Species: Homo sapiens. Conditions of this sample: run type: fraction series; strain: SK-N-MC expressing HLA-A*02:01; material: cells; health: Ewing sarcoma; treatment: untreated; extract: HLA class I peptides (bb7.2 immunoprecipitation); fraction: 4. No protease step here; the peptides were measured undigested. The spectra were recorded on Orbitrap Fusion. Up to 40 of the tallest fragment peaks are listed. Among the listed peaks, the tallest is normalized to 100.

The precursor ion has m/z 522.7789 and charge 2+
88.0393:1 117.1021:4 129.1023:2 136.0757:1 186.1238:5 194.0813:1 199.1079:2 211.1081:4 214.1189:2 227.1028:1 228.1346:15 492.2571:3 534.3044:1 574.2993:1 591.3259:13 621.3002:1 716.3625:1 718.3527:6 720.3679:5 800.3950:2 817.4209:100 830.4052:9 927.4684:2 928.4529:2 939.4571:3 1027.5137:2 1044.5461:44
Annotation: y4 = 534.3044; y5 = 591.3259; y6 = 720.3679; y7 = 817.4209; b2 = 228.1346; b8 = 927.4684; y5-NH3 = 574.2993; y7-NH3 = 800.3950; y8-NH3 = 928.4529; b2-NH3 = 211.1081; parent = 1044.5461; int(PE-CO) = 199.1079; int(PE) = 227.1028; imm Y = 136.0757
Proposed sequence: VQPEGPYRV (confidence 99%)
Mods: none
Formula: C47H73N13O14
Bonds covered: 5 of 8
Neutral mass: 1043.543 Da